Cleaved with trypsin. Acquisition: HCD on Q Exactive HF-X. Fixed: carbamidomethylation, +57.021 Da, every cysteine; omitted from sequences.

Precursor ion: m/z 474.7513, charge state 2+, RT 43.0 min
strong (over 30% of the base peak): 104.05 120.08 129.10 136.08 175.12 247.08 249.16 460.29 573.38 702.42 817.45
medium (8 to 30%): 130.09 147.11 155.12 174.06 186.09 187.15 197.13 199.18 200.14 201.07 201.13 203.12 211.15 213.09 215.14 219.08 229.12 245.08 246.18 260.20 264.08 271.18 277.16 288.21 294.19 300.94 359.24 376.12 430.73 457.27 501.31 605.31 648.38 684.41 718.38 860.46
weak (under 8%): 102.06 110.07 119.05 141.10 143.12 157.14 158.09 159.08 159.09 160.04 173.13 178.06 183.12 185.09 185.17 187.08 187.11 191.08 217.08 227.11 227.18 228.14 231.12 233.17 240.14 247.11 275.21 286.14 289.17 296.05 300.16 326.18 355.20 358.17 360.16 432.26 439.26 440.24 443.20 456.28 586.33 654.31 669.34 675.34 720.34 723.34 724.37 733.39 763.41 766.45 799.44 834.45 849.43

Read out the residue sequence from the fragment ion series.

Since the precursor at m/z 474.7513 has charge 2+, its neutral mass is 947.488 Da.

The y ladder begins at 19.018 (water plus a proton) and is read from the C-terminus:
y1 175.12: +156.10 = R
y2 288.21: +113.09 = L/I
y3 359.24: +71.03 = A
y4 460.29: +101.05 = T
y5 573.38: +113.09 = L/I
y6 702.42: +129.04 = E
y7 817.45: +115.03 = D
Gap from the last y ion to MH+: 131.05 = M

Here is the b series, read from the N-terminus and starting from a proton (1.007):
b2 247.08: +246.07 = a gap consistent with D + M
b3 376.12: +129.04 = E

The match is the peptide MDELTALR. Its calculated mass is 947.475 Da. Telling L from I takes more than these masses.

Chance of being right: 0.99
Peaks accounted for: immonium E = 102.06; immonium M = 104.05; y1-17 = 158.09; y1 = 175.12; a2 = 219.08; b2 = 247.08; y2-17 = 271.18; y2 = 288.21; int(DEL) = 358.17; y3 = 359.24; b3 = 376.12; y4 = 460.29; y5 = 573.38; y6-18 = 684.41; y6 = 702.42; y7-18 = 799.44; y7 = 817.45